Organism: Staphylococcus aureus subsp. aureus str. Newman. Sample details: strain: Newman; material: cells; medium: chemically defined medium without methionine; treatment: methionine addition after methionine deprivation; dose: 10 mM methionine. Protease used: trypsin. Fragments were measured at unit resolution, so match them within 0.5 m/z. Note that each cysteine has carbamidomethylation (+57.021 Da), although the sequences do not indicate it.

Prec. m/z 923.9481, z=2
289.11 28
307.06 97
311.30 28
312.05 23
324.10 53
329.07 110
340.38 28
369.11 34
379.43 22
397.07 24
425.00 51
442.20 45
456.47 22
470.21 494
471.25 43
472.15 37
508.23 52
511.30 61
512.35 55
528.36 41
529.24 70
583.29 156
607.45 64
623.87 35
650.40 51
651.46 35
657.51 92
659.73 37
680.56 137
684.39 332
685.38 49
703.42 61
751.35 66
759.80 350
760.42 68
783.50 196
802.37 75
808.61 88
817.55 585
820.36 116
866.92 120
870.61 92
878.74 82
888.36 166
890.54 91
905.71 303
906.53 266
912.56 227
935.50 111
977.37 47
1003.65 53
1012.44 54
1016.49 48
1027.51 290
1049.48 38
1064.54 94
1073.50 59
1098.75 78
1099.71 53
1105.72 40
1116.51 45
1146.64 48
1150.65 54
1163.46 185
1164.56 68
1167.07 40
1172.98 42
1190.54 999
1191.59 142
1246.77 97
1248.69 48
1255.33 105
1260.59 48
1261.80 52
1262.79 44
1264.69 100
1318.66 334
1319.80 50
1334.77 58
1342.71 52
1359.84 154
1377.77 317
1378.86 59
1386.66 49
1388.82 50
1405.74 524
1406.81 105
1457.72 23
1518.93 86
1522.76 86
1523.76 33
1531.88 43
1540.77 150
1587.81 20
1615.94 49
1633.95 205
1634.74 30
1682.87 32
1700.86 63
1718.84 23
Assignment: NVDLSKYDEVTIYCK (99%)
Modifications: only the fixed ones | Molecular formula: C81H127N19O28S | Calculated mass: 1845.8819 Da | Intensity explained: 70% | Cleavages seen: 14 of 14 | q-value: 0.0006 | Protein: Uncharacterized protein (NWMN_0677, A0A0H3K7H0) | Location: 120-134 | Observed mass: 1845.882 Da
Annotation: 289.11 [y2-H2O] | 307.06 [y2] | 311.30 [b3-H2O] | 329.07 [b3] | 442.20 [b4] | 470.21 [y3] | 471.25 [y3 isotope] | 511.30 [b5-H2O] | 529.24 [b5] | 583.29 [y4] | 657.51 [b6] | 684.39 [y5] | 685.38 [y5 isotope] | 703.42 [y11(2+)] | 759.80 [y12(2+)] | 783.50 [y6] | 802.37 [b7-H2O] | 808.61 [y13-H2O(2+)] | 817.55 [y13(2+)] | 820.36 [b7] | 866.92 [y14(2+)] | 912.56 [y7] | 935.50 [b8] | 1027.51 [y8] | 1064.54 [b9] | 1146.64 [b10-NH3] | 1163.46 [b10] | 1164.56 [b10 isotope] | 1190.54 [y9] | 1191.59 [y9 isotope] | 1246.77 [b11-H2O] | 1264.69 [b11] | 1318.66 [y10] | 1319.80 [y10 isotope] | 1359.84 [b12-H2O] | 1377.77 [b12] | 1378.86 [b12 isotope] | 1405.74 [y11] | 1406.81 [y11 isotope] | 1518.93 [y12] | 1522.76 [b13-H2O] | 1540.77 [b13] | 1633.95 [y13] | 1682.87 [b14-H2O] | 1700.86 [b14]